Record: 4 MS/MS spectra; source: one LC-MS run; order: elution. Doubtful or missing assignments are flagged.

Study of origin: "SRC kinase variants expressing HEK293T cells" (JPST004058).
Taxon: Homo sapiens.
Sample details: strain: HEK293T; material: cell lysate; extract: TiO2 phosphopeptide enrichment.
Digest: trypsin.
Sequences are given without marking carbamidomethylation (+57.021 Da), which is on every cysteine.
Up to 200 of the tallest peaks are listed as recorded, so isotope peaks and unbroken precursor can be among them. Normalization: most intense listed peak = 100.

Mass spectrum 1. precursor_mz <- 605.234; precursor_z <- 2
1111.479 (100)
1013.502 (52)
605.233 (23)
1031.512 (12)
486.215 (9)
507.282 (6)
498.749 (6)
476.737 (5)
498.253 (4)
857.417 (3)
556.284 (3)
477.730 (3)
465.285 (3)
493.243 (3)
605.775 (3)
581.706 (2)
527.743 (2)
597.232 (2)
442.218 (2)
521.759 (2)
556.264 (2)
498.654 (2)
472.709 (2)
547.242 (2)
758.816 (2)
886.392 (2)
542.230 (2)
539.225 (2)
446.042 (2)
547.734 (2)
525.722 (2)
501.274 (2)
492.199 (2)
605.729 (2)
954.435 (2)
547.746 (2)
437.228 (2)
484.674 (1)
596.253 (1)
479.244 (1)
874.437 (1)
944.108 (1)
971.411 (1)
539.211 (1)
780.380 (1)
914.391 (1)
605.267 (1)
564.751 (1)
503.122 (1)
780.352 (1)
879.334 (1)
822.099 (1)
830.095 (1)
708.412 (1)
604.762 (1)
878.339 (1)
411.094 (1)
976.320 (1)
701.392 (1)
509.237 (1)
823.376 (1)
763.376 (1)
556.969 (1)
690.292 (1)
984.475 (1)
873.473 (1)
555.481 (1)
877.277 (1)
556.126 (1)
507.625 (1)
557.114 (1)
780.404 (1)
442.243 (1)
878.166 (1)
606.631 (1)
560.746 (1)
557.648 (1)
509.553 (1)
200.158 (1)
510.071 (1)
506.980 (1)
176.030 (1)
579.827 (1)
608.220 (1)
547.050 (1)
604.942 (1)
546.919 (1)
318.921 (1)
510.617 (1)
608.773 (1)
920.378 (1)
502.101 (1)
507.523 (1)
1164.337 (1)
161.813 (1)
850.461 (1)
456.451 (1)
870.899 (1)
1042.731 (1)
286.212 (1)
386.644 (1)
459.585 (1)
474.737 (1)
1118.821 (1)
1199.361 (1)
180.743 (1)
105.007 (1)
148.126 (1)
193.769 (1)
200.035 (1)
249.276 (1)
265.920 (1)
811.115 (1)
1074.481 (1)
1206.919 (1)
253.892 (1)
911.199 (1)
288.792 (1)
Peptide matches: {"GT[Phospho]GDS[Phospho]LRESK": 0.55, "GT[Phospho]GDSLRES[Phospho]K": 0.30}
Localization is not certain.
Peak labels (best match): y7 = 914.391, y8 = 971.411, y8++ = 486.215, b4 = 411.094, b8 = 976.320, y4-H2O = 501.274, y6-H3PO4 = 701.392, y8-H3PO4++ = 437.228, y9-H3PO4++ = 527.743, b8-H3PO4 = 878.339, p++ = 605.233

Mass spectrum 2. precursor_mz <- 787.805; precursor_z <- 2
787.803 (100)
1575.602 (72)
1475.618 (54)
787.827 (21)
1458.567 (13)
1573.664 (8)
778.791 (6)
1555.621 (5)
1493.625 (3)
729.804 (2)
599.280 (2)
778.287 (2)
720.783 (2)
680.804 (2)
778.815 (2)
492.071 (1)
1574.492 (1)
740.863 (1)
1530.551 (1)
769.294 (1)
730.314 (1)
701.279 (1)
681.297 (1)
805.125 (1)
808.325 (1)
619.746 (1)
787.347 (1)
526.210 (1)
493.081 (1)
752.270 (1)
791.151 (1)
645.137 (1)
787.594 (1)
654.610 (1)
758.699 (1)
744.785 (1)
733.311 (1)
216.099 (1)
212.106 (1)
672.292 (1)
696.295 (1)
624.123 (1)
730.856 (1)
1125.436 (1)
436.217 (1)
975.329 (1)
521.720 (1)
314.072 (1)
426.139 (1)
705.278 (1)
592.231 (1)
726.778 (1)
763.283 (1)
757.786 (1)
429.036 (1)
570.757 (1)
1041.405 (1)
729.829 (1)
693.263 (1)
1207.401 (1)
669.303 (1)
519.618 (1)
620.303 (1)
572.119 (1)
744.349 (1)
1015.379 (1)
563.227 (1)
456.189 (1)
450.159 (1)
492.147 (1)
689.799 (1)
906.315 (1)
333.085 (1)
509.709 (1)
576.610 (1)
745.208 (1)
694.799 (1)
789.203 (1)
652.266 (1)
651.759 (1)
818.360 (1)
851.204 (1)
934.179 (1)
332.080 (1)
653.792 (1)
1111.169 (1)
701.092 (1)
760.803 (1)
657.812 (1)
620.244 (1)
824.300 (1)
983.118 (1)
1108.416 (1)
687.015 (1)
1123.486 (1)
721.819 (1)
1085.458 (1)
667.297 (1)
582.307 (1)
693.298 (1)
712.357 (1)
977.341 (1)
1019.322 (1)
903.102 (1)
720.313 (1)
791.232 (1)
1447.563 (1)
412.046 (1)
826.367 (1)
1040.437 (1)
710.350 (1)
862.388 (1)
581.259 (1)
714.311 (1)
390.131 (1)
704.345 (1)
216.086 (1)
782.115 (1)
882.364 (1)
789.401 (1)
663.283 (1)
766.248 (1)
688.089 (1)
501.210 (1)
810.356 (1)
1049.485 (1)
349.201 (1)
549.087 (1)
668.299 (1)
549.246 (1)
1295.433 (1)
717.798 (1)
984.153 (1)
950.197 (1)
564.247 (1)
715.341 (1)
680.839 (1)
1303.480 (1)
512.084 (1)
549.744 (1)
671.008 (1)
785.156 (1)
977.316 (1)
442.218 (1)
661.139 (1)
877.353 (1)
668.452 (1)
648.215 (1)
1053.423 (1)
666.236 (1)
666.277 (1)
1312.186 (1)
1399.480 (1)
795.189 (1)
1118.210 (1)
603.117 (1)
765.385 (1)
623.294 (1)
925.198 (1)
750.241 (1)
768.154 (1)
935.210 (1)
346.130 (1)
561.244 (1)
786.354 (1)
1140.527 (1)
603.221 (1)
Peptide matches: {"GHY[Phospho]EVTGSDDETGK": 0.30, "GHYEVT[Phospho]GSDDETGK": 0.20}
Localization is not certain.
Peak labels (best match): y5 = 549.246, y8 = 808.325, b5 = 666.236, b7 = 824.300, y7-H2O = 733.311, b5-H2O = 648.215, p-H2O++ = 778.791, p++ = 787.803

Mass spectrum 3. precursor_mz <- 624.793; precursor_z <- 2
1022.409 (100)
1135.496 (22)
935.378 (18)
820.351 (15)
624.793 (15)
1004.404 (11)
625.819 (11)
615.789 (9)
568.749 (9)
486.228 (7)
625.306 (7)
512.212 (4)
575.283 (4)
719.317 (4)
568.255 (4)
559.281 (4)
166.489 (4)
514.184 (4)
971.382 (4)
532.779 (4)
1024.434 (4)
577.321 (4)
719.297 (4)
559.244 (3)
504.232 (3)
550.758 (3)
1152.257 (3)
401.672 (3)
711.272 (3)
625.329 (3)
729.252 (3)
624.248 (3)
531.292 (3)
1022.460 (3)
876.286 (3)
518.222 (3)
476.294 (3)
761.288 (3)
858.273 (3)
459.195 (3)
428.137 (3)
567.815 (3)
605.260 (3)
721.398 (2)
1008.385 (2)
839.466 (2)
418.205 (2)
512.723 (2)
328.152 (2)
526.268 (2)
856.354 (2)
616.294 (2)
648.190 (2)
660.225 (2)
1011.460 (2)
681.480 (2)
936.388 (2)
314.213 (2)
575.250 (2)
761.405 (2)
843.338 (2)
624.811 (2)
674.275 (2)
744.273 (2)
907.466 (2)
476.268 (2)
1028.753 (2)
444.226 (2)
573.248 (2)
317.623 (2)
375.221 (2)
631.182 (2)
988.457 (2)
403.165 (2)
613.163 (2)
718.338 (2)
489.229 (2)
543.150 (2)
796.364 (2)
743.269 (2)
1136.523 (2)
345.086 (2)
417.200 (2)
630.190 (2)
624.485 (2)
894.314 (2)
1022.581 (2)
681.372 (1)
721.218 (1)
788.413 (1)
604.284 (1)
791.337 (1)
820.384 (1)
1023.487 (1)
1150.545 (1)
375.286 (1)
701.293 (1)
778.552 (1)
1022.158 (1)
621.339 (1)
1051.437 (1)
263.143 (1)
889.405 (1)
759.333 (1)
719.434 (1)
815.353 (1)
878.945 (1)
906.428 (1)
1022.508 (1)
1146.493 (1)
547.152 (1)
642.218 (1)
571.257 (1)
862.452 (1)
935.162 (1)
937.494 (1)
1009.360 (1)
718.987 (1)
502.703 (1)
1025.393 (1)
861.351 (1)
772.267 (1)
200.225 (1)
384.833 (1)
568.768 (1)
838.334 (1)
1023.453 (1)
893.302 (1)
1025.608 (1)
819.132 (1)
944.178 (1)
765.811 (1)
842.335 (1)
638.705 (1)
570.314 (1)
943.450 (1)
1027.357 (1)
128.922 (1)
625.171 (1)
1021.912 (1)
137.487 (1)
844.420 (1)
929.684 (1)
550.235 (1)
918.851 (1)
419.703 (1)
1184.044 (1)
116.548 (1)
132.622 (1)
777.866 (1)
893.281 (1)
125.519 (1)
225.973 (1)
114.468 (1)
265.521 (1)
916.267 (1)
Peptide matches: {"ILSDTY[Phospho]TVEK": 0.98}
Peak labels: y3 = 375.221, y4 = 476.268, y5 = 719.297, y6 = 820.351, y7 = 935.378, y8 = 1022.409, y9 = 1135.496, y9++ = 568.255, b3 = 314.213, y5-H2O = 701.293, y6-H2O++ = 401.672, y7-H2O++ = 459.195, y8-H2O = 1004.404, y8-H2O++ = 502.703, y9-H2O++ = 559.244, b7-H2O = 856.354, p-H2O++ = 615.789, p++ = 624.793, internal TY[Phospho] = 345.086, internal LSDT = 417.200, p-H2O++ isotope = 616.294, y7 isotope = 936.388

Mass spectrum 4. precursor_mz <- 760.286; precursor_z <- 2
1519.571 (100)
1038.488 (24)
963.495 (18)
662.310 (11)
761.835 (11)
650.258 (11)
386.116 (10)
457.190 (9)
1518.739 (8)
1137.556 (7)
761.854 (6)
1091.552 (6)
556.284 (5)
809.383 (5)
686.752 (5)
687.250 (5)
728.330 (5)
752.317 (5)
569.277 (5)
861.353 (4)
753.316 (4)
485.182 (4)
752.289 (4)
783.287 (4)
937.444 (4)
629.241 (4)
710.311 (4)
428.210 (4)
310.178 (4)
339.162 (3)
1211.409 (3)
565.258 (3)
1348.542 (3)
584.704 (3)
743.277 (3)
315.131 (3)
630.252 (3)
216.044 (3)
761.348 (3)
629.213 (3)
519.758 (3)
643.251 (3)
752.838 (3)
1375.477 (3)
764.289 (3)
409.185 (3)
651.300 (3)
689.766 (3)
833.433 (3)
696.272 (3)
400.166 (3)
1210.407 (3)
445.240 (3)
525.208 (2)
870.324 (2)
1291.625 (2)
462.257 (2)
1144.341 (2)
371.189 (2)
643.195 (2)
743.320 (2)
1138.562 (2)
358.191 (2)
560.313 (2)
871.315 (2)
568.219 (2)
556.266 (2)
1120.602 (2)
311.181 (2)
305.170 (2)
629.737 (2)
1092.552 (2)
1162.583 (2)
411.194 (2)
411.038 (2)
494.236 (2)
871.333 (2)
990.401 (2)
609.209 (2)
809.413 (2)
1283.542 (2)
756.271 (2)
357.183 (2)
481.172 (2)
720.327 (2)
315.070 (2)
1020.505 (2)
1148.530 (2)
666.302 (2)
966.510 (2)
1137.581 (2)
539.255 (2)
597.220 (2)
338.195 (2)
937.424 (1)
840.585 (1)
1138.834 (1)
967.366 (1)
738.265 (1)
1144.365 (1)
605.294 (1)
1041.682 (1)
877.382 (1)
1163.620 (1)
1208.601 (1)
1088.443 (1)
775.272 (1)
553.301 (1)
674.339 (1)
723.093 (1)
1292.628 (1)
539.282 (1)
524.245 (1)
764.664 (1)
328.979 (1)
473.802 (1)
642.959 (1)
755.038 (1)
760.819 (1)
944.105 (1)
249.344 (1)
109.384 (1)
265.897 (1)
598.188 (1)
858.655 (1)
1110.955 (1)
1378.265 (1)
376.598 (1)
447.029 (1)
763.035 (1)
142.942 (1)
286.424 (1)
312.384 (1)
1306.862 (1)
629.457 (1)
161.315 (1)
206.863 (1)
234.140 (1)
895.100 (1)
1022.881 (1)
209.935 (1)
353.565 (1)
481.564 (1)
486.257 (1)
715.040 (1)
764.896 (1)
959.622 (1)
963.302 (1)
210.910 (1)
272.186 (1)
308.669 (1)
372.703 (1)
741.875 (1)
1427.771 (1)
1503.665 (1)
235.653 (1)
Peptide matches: {"FDHY[Phospho]LNPY[Phospho]YK": 0.85}
Peak labels: y2 = 310.178, y4 = 650.258, y5 = 764.289, y6 = 877.382, y8++ = 629.241, y9++ = 686.752, b3 = 400.166, b4 = 643.195, b5 = 756.271, b6 = 870.324, b7 = 967.366, b8 = 1210.407, b5-H2O = 738.265, p = 1519.571, immonium Y(ph) = 216.044, y9++ isotope = 687.250, b6 isotope = 871.333, b8 isotope = 1211.409